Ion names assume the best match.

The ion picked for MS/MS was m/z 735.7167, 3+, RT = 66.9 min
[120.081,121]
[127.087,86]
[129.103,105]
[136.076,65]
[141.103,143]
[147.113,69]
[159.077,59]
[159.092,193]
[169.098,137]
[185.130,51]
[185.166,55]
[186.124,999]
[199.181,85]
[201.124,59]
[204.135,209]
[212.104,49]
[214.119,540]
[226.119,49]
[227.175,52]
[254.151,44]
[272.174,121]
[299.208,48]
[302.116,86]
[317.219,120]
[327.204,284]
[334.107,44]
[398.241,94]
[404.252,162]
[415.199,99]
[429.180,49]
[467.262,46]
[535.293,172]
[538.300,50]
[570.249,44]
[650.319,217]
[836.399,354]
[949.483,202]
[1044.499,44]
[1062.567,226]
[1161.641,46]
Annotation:
* 186.124 = a2
* 214.119 = b2
* 836.399 = y7
* 327.204 = b3
* 1062.567 = y9
* 650.319 = y6
* 204.135 = y2
* 949.483 = y8
* 159.092 = imm W
* 535.293 = y5
* 404.252 = y4
* 317.219 = y3
* 129.103 = y1-H2O
* 415.199 = int LWD
* 398.241 = b4
* 302.116 = int WD
* 199.181 = int IL-CO
* 147.113 = y1
* 159.077 = int AS
* 201.124 = int TV
* 227.175 = int IL
* 185.130 = int LA
* 538.300 = b6-H2O
* 299.208 = a3
* 467.262 = b5-H2O
* 1161.641 = y10
* 1044.499 = b11
* 334.107 = int DMS
Putative IDs:
1) NVLASASADNTVILWDMSLGK | 0.99
PTMs: none | Explained intensity: 83% | Cleavages seen: 13 of 20 | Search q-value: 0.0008 | From protein: Periodic tryptophan protein 1 homolog (PWP1, Q13610) | Taxon: Homo sapiens | Measured neutral mass: 2204.128 Da

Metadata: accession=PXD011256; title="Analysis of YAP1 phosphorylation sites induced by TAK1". This sample is of Homo sapiens origin. Conditions of this sample: strain: HEK293T; material: cells; genotype: Flag-YAP with HA-TAK1 kinase-dead overexpression; extract: anti-Flag immunoprecipitate (YAP). Proteins were proteolysed with trypsin. Fragmentation by HCD; spectra measured on LTQ Orbitrap Elite.